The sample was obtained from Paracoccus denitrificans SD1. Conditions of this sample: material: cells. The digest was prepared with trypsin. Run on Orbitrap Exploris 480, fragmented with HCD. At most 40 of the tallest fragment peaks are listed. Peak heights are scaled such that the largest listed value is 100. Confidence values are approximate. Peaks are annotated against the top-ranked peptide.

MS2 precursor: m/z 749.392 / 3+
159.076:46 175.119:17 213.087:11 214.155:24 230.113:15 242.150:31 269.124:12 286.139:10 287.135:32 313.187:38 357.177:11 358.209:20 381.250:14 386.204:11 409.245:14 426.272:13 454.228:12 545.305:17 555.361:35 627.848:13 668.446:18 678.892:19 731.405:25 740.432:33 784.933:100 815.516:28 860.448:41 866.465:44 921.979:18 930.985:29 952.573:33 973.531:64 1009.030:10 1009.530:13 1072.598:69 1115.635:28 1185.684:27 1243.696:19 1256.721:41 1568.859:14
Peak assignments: b2 159.076, y1 175.119, int(PD) 213.087, b3 230.113, b4-H2O 269.124, int(GVE) 286.139, b4 287.135, int(DIQ) 357.177, a5 358.209, int(PLAV) 381.250, b5 386.204, int(PDIQ) 454.228, y5 555.361, y6 668.446, y11++ 678.892, y13++ 784.933, y7 815.516, y14++ 866.465, y15-H2O++ 921.979, y15++ 930.985, y8 952.573, y17++ 1009.030, y17++ 13C 1009.530, y9 1115.635, y10 1243.696, y13 1568.859
Putative peptide: SAAGVEYPDIQYHFLPLAVR
Estimated confidence: 99%
Molecular formula: C105H156N26O29
Theoretical neutral mass: 2245.1532 Da
Explained intensity: 58%
Bond coverage: 14 of 19
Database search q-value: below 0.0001
Source protein: Choline dehydrogenase (Pden_1896, A1B397)
Protein positions: 342-361
Protein's organism: Paracoccus denitrificans
Observed mass: 2245.154 Da
Further peaks fit a co-eluting peptide: QLAIVLESVGLAER [z=2] - b2 242.150, b3 313.187, b4 426.272, y5 545.305, y7 731.405, y8 860.448, y9 973.531, y10 1072.598, y11 1185.684, y12 1256.721